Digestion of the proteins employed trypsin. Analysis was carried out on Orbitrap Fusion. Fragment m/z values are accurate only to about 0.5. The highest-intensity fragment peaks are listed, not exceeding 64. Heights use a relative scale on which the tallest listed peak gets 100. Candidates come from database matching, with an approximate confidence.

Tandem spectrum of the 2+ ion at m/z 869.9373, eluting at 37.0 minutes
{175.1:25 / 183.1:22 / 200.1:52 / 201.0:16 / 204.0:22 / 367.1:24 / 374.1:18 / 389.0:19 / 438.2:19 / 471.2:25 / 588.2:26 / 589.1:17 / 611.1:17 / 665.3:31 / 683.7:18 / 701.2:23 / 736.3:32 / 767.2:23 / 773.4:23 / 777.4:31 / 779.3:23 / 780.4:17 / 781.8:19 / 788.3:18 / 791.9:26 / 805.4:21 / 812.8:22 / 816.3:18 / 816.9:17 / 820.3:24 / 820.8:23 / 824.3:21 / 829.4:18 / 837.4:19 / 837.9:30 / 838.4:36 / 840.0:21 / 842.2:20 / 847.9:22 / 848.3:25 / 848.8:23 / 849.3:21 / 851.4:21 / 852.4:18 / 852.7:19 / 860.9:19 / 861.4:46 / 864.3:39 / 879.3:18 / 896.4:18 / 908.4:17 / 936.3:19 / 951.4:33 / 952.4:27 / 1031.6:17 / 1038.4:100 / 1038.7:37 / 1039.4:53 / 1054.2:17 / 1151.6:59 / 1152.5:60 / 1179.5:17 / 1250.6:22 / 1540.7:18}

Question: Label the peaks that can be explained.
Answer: 367.1 -> y(3) +GYK | 438.2 -> y(4) +A | 665.3 -> y(6) +NI | 736.3 -> y(7) +A | 864.3 -> y(8) +Q | 951.4 -> y(9) +S | 1038.4 -> y(10) +S | 1151.6 -> y(11) +L | 1250.6 -> y(12) +V | 200.1 -> b(2) +AQ | 374.1 -> b(4) +SS | 588.2 -> b(6) +DV | 701.2 -> b(7) +L | 788.3 -> b(8) +S | 183.1 -> b(2)-NH3 | 471.2 -> b(5)-H2O | 861.4 -> p-H2O++

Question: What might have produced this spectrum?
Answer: AQSSDVLSSQANIAGYK (99%)

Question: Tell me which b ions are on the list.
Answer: b2, b4, b6, b7 and b8.

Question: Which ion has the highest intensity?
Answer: m/z 1038.4 is y(10): the last 10 residues (SSQANIAGYK), charge 1+.

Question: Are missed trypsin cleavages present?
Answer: None were missed.